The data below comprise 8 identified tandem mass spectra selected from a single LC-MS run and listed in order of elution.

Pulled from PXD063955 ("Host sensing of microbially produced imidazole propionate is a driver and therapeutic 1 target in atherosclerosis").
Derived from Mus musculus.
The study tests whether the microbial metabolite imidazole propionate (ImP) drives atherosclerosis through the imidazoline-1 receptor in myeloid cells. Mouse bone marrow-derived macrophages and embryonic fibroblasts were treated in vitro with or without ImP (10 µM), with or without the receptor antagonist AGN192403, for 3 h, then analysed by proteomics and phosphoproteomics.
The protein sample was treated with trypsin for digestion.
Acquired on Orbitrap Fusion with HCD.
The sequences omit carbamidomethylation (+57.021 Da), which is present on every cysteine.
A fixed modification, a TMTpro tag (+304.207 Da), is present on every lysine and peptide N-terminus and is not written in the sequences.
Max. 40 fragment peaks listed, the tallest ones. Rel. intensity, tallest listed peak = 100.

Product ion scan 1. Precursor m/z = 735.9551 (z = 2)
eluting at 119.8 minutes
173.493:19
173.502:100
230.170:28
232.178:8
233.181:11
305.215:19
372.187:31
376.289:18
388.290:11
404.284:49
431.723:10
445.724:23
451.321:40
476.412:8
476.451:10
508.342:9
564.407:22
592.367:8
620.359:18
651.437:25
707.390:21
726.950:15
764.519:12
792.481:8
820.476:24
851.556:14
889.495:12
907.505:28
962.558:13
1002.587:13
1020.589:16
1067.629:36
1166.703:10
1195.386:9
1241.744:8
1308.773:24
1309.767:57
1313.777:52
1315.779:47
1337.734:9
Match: VSESLSLK
Confidence: very strong
Competing matches: none
Theoretical neutral mass: 1469.8950 Da
Fragment ions: 404.284 = b1, 451.321 = y1, 1067.629 = y7, 907.505 = b6, 651.437 = y3, 820.476 = b5, 564.407 = y2, 707.390 = b4, 305.215 = intact tag, 620.359 = b3, 376.289 = a1, 1020.589 = b7, 726.950 = precursor-H2O^2, 851.556 = y5, 1002.587 = b7-H2O, 764.519 = y4, 889.495 = b6-H2O, 792.481 = a5, 592.367 = a3

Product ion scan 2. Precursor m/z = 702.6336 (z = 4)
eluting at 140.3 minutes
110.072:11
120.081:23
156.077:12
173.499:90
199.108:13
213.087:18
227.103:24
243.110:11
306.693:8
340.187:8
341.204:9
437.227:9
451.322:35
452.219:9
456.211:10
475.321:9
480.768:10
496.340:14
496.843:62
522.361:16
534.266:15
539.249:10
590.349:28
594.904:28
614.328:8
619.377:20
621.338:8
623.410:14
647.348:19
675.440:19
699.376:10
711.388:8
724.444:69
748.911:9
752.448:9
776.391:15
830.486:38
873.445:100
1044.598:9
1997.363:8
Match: VGVKPVGSDPDFQPELSGAGSR
Confidence: strong
Competing matches: none
Theoretical neutral mass: 2806.5111 Da
Fragment ions: 873.445 = y9, 724.444 = b9^2, 496.843 = b4^2, 830.486 = b11^2, 594.904 = b6^2, 227.103 = PE internal, 120.081 = imm. F, 647.348 = y7, 213.087 = DP internal, 534.266 = y6, 776.391 = y8, 623.410 = b7^2, 199.108 = PE-CO internal, 456.211 = PVGSD internal, 437.227 = y9^2, 340.187 = PEL internal

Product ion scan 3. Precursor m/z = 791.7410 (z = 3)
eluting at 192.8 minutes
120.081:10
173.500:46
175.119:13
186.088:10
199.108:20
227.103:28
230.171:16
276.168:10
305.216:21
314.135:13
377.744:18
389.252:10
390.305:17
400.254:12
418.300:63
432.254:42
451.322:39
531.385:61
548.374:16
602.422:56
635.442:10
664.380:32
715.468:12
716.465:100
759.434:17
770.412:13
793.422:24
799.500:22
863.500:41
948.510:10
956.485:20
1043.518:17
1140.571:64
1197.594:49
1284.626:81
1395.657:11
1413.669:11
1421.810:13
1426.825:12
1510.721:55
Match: LIANM(ox)PESGPSYEFQLTR
Confidence: very strong
Competing matches: none
Theoretical neutral mass: 2372.2007 Da
Fragment ions: 716.465 = b4, 1284.626 = y11, 1140.571 = y9, 418.300 = b1, 531.385 = b2, 602.422 = b3, 1510.721 = y13, 1197.594 = y10, 863.500 = b5, 664.380 = y5, 227.103 = PE internal, 793.422 = y6, 799.500 = b5-CH4SO, 305.216 = intact tag, 956.485 = y7, 199.108 = PE-CO internal, 1043.518 = y8, 390.305 = a1, 314.135 = PES internal, 175.119 = y1, 770.412 = precursor-CH4SO^3, 1395.657 = y12-H2O, 1413.669 = y12, 389.252 = y3, 120.081 = imm. F, 276.168 = y2, 186.088 = AN internal

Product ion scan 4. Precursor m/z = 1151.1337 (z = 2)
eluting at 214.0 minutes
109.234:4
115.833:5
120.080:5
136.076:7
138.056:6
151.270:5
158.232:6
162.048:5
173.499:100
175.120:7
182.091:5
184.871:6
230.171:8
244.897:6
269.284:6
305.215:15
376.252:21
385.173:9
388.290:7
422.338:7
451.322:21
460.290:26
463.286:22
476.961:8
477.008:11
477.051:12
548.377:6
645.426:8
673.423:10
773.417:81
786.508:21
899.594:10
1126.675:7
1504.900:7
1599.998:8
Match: ASPLLLSSAPATDPTDAITR
Confidence: strong
Competing matches: none
Theoretical neutral mass: 2300.2548 Da
Fragment ions: 773.417 = y7, 460.290 = y4, 463.286 = b2, 376.252 = b1, 786.508 = b5, 305.215 = intact tag, 899.594 = b6, 673.423 = b4, 385.173 = PATD internal, 645.426 = a4, 175.120 = y1, 1126.675 = b9-H2O

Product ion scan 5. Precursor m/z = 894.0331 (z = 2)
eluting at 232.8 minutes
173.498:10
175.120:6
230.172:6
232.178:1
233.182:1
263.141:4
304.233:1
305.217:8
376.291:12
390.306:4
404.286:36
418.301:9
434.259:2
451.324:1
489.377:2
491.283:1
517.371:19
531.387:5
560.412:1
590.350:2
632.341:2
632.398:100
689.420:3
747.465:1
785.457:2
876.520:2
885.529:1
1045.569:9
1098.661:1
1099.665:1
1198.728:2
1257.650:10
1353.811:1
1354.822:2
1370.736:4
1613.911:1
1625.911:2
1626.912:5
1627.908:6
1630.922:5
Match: EGVVITVPAIISER
Confidence: strong
Competing matches: none
Theoretical neutral mass: 1786.0525 Da
Fragment ions: 305.217 = intact tag, 175.120 = y1, 689.420 = b4, 590.350 = b3, 1354.822 = y13 M+1, 785.457 = y7, 434.259 = b1, 1099.665 = b8, 491.283 = b2, 885.529 = precursor-NH3^2, 1353.811 = y13, 1098.661 = y10

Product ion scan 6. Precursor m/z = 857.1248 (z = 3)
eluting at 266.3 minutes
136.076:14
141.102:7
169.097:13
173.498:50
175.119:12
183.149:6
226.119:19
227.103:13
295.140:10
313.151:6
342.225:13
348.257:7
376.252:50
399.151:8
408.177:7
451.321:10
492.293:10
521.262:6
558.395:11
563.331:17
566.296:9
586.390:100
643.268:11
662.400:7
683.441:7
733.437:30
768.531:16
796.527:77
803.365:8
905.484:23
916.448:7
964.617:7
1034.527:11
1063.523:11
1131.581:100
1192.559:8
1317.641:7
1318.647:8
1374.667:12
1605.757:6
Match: APLPLPAGSSGGEPEGDAVAGFLR
Confidence: very strong
Competing matches: none
Theoretical neutral mass: 2568.3509 Da
Fragment ions: 586.390 = b3, 1131.581 = y11, 796.527 = b5, 376.252 = b1, 733.437 = y7, 905.484 = y9, 226.119 = PAG internal, 563.331 = y5, 768.531 = a5, 227.103 = EP internal, 169.097 = PA internal, 1374.667 = y14, 175.119 = y1, 1034.527 = y10, 558.395 = a3, 492.293 = y4, 566.296 = y11^2, 399.151 = PEGD internal, 1318.647 = y13 M+1, 964.617 = b7, 1317.641 = y13, 662.400 = y6, 348.257 = a1, 141.102 = PA-CO internal, 683.441 = b4, 1605.757 = y17, 313.151 = PAGS internal

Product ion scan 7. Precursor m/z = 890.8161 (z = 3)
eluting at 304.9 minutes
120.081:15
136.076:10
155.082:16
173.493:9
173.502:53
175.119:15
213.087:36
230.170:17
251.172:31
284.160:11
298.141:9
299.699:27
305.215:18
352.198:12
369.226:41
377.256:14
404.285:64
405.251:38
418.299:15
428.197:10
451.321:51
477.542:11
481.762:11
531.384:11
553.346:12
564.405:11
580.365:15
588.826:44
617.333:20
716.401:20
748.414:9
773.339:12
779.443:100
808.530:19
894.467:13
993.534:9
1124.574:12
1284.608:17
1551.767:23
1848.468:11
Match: VPPPLPDVPGICMVDPEALPPR
Confidence: very strong
Competing matches: none
Theoretical neutral mass: 2669.4246 Da
Fragment ions: 779.443 = y7, 404.285 = b1, 369.226 = y3, 405.251 = PPPL internal, 1551.767 = y14, 617.333 = PPPLPD internal, 808.530 = b5, 305.215 = intact tag, 1284.608 = y11, 175.119 = y1, 894.467 = y8, 553.346 = y5, 1124.574 = y10, 352.198 = y3-NH3, 428.197 = PGIC internal, 298.141 = PEA internal, 993.534 = y9

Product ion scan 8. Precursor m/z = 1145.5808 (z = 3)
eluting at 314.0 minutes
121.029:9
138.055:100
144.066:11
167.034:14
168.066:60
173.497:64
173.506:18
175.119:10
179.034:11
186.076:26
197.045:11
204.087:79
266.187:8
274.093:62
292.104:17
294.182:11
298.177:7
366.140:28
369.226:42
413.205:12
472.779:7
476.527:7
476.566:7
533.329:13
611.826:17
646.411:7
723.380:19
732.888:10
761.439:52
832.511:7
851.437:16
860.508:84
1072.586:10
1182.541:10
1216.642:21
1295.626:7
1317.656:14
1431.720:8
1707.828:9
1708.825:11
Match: LDLDVPDSGPPVFAPLSDISEDQPQEPPR
Confidence: strong
Competing matches: none
Theoretical neutral mass: 3433.7214 Da
Fragment ions: 860.508 = b5, 761.439 = b4, 369.226 = y3, 1216.642 = b9, 723.380 = y6, 851.437 = y7, 533.329 = b2, 413.205 = PLSD internal, 294.182 = PPV internal, 1708.825 = y15 M+1, 1182.541 = y10, 175.119 = y1, 1072.586 = b7, 1707.828 = y15, 298.177 = PLS internal, 646.411 = b3, 1295.626 = y11, 832.511 = a5